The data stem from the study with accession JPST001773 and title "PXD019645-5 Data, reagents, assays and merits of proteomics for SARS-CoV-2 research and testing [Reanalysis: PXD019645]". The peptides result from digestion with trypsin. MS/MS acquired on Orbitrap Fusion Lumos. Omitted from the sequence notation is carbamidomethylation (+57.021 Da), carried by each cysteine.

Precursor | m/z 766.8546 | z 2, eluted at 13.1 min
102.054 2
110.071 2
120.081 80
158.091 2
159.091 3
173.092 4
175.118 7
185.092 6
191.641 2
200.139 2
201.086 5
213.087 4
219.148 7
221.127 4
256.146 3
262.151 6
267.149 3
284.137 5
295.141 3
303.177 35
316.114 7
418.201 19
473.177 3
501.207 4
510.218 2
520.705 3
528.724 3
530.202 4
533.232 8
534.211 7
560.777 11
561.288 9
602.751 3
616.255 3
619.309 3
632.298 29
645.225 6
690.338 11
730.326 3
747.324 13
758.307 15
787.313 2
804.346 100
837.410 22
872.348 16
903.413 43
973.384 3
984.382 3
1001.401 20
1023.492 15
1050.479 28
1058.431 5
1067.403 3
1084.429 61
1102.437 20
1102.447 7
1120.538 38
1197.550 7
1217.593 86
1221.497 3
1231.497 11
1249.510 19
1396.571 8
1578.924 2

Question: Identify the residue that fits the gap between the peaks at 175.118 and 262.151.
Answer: The two peaks differ by 87.033; this matches serine (S), residue mass 87.032.

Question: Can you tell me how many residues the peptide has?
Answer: Residue count: 13.

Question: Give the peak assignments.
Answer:
mz,ion
102.05,immonium E
120.08,immonium F
158.09,y1-NH3+
159.09,immonium W
173.09,a2+
175.12,y1+
201.09,b2+
262.15,y2+
316.11,b3+
510.22,b5+
560.78,y9++
690.34,y6+
837.41,y7+
1023.49,y8+
1120.54,y9+
1217.59,y10+

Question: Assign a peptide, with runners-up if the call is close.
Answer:
1) AEDPPWFEGLESR - 99%

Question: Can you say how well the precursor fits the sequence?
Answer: m/z (calc) = 766.8544; error = +0.2 ppm.

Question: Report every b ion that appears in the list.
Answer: b2, b3 and b5.

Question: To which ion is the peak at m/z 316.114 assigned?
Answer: m/z 316.114, ion b3+, the first 3 residues (AED), charge 1+.

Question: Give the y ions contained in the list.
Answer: y1, y2, y6, y7, y8, y9 and y10.